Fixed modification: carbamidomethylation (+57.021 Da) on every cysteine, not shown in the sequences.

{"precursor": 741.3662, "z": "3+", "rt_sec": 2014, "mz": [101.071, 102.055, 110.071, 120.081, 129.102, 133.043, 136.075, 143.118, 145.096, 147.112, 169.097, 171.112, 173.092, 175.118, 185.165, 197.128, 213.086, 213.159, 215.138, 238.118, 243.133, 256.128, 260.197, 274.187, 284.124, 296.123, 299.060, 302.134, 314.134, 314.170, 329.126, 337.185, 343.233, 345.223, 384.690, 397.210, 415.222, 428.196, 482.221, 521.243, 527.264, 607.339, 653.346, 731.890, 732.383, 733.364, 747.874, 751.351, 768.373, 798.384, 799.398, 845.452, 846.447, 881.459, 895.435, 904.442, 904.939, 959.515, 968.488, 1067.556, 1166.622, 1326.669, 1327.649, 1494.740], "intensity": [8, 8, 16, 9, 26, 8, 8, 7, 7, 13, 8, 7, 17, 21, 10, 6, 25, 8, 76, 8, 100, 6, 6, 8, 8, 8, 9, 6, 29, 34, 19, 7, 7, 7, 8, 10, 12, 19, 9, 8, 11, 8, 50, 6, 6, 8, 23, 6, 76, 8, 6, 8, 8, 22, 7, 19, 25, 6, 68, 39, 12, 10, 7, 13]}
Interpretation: LEATPDTPACVVSLN[+0.9840]GNHAVR, firm, 99%
Molecular formula: C93H152N28O33S | Protein: ATP-dependent 6-phosphofructokinase, platelet type (PFKP, Q01813) | Residues: 334-354 | Protein's organism: Homo sapiens | Measured neutral mass: 2221.077 Da
Annotated peaks: 102.055 -> immonium E, 110.071 -> immonium H, 133.043 -> immonium C(cam), 143.118 -> int AV-CO, 145.096 -> int AT-CO, 169.097 -> int PA, 171.112 -> int AV, 173.092 -> int AT, 175.118 -> y1, 213.086 -> int PD, 215.138 -> a2, 243.133 -> b2, 274.187 -> y2, 284.124 -> int EAT-H2O, 296.123 -> int TPD-H2O, 302.134 -> int EAT, 314.134 -> int TPD, 314.170 -> b3, 329.126 -> int PAC, 345.223 -> y3, 384.690 -> y7++, 397.210 -> b4-H2O, 415.222 -> b4, 428.196 -> int PACV, 482.221 -> int PDTPA, 527.264 -> int PACVV, 653.346 -> y6, 747.874 -> y14++, 751.351 -> y7-NH3, 768.373 -> y7, 881.459 -> y8, 895.435 -> y17-H2O++, 904.442 -> y17++, 904.939 -> y17++ iso1, 968.488 -> y9, 1067.556 -> y10, 1166.622 -> y11, 1494.740 -> y14

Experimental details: The specimen is from Homo sapiens. The sample: run type: fraction series; strain: MHCC97H; material: cells; health: hepatocellular carcinoma; method: Q Exactive, data-dependent LC-MS/MS. Frag. method: HCD.